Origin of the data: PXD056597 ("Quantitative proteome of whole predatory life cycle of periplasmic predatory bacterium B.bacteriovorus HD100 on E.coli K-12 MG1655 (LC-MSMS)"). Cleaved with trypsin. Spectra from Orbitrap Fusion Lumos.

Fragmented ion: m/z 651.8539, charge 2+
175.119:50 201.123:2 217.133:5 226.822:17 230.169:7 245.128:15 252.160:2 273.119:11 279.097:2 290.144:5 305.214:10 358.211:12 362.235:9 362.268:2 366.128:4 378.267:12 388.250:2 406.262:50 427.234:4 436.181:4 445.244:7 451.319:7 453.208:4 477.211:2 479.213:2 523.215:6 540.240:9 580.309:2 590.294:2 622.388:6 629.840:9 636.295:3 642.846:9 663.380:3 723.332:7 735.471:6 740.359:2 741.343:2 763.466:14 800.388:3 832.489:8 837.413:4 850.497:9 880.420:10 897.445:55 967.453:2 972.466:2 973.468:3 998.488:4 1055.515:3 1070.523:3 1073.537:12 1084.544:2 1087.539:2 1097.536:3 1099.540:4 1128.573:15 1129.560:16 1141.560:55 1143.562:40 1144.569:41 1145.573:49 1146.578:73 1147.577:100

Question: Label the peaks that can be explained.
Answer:
y1 175.119
y2 290.144
y3 453.208
y4 540.240
y6 800.388
y7 897.445
b1 406.262
b4 763.466
b5 850.497
y2-NH3 273.119
y3-NH3 436.181
y4-NH3 523.215
y5-NH3 636.295
y7-NH3 880.420
b5-H2O 832.489
a1 378.267
a3 622.388
a4 735.471
precursor-H2O++ 642.846
internal PFI 358.211
internal SYD 366.128
internal PFIS 445.244
internal ISYD 479.213
internal PFISYD 723.332
cleaved tag 305.214

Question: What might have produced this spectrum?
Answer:
- [TMTpro]-TPFISYDR (firm)

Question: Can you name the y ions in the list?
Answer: y1, y2, y3, y4, y6 and y7.

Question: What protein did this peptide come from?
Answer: DUF3570 domain-containing protein (Bd0652, Q6MQ34), residues 164 to 171.

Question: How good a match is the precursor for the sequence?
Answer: Compared with the calculated m/z (651.8543), the error amounts to -0.6 ppm.

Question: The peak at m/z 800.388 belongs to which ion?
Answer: m/z 800.388 is labelled y6, which refers to the last 6 residues (FISYDR), charge 1+.